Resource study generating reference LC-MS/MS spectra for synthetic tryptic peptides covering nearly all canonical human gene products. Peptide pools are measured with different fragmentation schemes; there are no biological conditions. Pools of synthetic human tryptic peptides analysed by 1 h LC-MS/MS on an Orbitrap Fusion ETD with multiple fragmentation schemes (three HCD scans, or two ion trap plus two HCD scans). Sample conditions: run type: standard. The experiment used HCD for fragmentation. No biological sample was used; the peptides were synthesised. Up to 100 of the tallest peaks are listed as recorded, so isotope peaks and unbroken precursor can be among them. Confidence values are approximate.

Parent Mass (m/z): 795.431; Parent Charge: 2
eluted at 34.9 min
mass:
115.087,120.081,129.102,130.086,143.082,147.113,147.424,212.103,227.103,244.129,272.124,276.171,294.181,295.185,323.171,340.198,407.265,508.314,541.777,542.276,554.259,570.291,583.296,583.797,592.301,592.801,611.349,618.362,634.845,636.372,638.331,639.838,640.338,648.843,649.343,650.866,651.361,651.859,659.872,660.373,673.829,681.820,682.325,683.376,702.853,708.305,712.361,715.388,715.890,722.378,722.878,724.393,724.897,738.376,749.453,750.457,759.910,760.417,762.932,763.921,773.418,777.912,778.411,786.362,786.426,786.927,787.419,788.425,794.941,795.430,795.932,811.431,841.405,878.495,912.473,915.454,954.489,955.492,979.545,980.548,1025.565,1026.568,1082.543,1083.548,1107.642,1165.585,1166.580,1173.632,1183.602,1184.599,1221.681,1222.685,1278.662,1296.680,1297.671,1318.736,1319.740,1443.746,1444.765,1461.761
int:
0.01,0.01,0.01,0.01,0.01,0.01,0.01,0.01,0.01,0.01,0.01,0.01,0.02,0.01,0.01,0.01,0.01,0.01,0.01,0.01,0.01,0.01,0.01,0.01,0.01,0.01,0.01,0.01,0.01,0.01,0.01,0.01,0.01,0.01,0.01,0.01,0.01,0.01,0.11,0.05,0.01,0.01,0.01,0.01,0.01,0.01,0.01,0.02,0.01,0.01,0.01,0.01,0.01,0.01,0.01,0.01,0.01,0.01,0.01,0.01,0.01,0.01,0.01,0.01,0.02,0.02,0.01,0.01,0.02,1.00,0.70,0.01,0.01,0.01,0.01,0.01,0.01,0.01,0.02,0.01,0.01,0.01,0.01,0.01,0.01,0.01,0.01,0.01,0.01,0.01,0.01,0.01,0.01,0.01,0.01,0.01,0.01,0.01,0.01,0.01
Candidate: AAEPNKTEIQTLFK
Match confidence: very strong, 99%
Alternative assignments: none in contention
Elemental formula: C71H116N18O23
Matched intensity: 97%
Bonds covered: 13 of 13
Annotated peaks: 115.087 [a2], 120.081 [imm F], 129.102 [y1-H2O], 130.086 [y1-NH3], 143.082 [b2], 147.113 [y1], 212.103 [int. PN], 227.103 [int. EP], 244.129 [a3], 272.124 [b3], 276.171 [y2-H2O], 294.181 [y2], 295.185 [y2 iso1], 340.198 [int. PNK], 407.265 [y3], 508.314 [y4], 541.777 [b10(2+)], 542.276 [b10(2+) iso1], 570.291 [int. PNKTE], 583.296 [b11-H2O(2+)], 583.797 [b11-H2O(2+) iso1], 592.301 [b11(2+)], 592.801 [b11(2+) iso1], 611.349 [y10(2+)], 618.362 [y5-H2O], 636.372 [y5], 639.838 [b12-H2O(2+)], 640.338 [b12-H2O(2+) iso1], 648.843 [b12(2+)], 649.343 [b12(2+) iso1], 650.866 [y11-H2O(2+)], 651.361 [y11-NH3(2+)], 651.859 [y11-NH3(2+) iso1], 659.872 [y11(2+)], 660.373 [y11(2+) iso1], 683.376 [int. PNKTEI], 712.361 [b7], 715.388 [y12-H2O(2+)], 715.890 [y12-H2O(2+) iso1], 722.378 [b13(2+)], 722.878 [b13(2+) iso1], 724.393 [y12(2+)], 724.897 [y12(2+) iso1], 749.453 [y6], 750.457 [y6 iso1], 759.910 [y13(2+)], 760.417 [y13(2+) iso1], 786.426 [p-H2O(2+)], 786.927 [p-H2O(2+) iso1], 795.430 [p(2+)], 795.932 [p(2+) iso1], 841.405 [b8], 878.495 [y7], 954.489 [b9], 955.492 [b9 iso1], 979.545 [y8], 980.548 [y8 iso1], 1082.543 [b10], 1083.548 [b10 iso1], 1107.642 [y9], 1165.585 [b11-H2O], 1166.580 [b11-H2O iso1], 1183.602 [b11], 1184.599 [b11 iso1], 1221.681 [y10], 1222.685 [y10 iso1], 1278.662 [b12-H2O], 1296.680 [b12], 1318.736 [y11], 1319.740 [y11 iso1], 1443.746 [b13]